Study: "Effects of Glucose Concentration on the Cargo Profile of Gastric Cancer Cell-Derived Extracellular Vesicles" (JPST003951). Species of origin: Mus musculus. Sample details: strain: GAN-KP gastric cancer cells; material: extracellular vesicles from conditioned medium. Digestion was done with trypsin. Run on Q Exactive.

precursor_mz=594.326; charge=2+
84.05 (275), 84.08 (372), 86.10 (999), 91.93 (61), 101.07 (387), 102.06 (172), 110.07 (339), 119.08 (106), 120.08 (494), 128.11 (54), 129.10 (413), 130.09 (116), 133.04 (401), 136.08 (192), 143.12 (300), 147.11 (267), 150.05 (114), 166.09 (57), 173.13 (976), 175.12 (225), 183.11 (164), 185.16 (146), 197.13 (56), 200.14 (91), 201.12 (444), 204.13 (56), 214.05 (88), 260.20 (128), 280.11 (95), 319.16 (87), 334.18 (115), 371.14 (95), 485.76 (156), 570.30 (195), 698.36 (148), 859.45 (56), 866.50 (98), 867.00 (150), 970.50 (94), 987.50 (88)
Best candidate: TVQTDVHFLK (good)
Mods: none
Calculated mass: 1186.6346 Da
Matched intensity: 64%
Bonds covered: 4 of 9
Measured neutral mass: 1186.637 Da
Order taken from the database: T1-V2, T4-F8
Identified fragments: 147.11 -> y1, 260.20 -> y2, 859.45 -> y7, 201.12 -> b2, 129.10 -> y1-H2O, 130.09 -> y1-NH3, 970.50 -> y8-NH3, 485.76 -> y8-NH3++, 183.11 -> b2-H2O, 173.13 -> a2, 84.05 -> Q-NH3 immonium, 84.08 -> K-NH3 immonium, 86.10 -> L/I immonium, 101.07 -> Q immonium, 110.07 -> H immonium, 120.08 -> F immonium